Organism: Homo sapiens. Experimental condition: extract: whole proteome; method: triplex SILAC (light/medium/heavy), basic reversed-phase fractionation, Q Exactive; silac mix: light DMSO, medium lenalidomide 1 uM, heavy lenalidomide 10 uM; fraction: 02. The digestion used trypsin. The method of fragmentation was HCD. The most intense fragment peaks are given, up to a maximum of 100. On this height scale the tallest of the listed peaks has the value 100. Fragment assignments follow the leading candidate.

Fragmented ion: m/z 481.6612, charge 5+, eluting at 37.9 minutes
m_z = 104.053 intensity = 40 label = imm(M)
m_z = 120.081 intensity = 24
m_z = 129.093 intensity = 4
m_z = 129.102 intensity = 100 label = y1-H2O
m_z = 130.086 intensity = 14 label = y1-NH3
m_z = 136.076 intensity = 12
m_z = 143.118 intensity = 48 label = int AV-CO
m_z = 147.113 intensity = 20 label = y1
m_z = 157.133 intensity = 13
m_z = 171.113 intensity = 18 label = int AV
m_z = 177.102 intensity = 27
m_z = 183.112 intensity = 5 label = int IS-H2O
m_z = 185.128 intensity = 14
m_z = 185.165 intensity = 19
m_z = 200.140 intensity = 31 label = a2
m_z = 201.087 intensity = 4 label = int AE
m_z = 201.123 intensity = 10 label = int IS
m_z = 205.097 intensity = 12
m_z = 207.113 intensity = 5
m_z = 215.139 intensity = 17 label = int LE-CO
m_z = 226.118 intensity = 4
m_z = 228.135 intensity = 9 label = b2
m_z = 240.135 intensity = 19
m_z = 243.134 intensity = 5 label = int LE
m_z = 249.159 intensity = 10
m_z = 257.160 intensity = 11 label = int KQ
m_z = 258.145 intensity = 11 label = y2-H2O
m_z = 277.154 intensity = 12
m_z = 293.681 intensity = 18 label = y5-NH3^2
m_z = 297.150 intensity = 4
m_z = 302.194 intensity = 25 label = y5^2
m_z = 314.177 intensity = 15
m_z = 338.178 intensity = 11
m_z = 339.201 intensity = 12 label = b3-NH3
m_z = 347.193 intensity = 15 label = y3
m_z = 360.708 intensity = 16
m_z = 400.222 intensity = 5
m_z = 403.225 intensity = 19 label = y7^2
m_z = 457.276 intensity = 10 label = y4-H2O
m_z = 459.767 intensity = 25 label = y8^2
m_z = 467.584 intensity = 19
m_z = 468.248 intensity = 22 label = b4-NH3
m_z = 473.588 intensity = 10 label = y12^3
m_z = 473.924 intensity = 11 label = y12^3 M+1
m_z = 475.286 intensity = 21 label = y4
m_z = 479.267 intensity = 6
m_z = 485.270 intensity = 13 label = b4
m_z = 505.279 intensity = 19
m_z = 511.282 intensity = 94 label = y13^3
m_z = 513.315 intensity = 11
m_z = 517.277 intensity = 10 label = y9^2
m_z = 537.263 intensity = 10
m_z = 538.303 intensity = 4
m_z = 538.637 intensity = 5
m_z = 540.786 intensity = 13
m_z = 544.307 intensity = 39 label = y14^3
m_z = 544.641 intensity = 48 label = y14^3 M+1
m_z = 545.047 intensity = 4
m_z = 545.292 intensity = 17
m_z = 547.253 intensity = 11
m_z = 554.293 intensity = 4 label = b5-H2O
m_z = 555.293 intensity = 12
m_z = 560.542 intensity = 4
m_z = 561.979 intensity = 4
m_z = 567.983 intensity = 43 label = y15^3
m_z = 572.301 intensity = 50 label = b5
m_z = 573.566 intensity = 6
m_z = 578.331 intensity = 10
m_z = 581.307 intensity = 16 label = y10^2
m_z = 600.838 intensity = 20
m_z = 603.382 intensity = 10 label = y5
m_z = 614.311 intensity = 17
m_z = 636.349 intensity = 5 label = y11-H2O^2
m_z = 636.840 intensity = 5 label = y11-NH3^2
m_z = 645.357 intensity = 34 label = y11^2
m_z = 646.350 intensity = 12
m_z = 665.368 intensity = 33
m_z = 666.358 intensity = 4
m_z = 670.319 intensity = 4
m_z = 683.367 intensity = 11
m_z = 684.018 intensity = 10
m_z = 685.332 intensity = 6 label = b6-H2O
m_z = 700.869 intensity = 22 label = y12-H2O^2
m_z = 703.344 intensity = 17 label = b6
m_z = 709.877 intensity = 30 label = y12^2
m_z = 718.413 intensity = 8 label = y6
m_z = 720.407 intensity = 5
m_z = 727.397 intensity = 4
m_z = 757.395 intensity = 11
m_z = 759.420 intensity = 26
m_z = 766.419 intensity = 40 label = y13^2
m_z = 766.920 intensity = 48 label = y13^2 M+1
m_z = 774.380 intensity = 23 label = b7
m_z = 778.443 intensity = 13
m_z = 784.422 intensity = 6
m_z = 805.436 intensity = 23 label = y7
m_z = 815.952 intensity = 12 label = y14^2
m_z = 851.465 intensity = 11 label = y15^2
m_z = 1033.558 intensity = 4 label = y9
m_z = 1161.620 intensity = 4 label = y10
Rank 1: NLKESMAVLEKQDISDKKAEK - 0.99
Mods: none
Formula: C102H178N28O36S
Explained intensity: 67%
Taxon: Homo sapiens